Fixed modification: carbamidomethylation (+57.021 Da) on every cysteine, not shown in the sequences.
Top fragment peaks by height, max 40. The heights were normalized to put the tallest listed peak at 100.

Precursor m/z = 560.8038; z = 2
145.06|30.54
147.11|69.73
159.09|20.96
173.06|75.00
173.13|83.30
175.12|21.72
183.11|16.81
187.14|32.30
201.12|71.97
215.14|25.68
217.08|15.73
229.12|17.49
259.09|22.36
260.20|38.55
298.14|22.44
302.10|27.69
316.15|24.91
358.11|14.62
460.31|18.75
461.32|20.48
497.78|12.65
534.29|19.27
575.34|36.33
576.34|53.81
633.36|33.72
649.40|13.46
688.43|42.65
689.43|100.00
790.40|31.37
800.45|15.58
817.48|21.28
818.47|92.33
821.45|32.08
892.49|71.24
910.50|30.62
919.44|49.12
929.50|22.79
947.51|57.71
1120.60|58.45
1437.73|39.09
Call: EVAGDTIIFR [90%]
Mods: none; Molecular formula: C50H81N13O16; Monoisotopic mass: 1119.5924 Da; Share of listed intensity explained: 19%; Protein match: Neurofascin (NFASC, O94856); Measured neutral mass: 1119.593 Da
Identified fragments: 201.12 a2, 892.49 y8, 1120.60 parent, 821.45 y7, 175.12 y1, 229.12 b2, 649.40 y5
Another precursor seems to contribute: GDEELDSLIK, 2+, precursor 559.78. Ions: 147.11 y1, 173.06 b2, 260.20 y2, 302.10 b3, 460.31 y4, 575.34 y5, 688.43 y6

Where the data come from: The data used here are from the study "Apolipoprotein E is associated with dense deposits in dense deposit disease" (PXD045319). Biological source: Homo sapiens. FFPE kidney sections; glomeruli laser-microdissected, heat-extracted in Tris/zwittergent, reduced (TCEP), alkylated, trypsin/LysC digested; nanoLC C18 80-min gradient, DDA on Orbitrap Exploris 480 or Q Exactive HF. The sample: material: laser-microdissected glomeruli (FFPE kidney biopsy); clinical group: C3 glomerulonephritis. Cleaved with trypsin.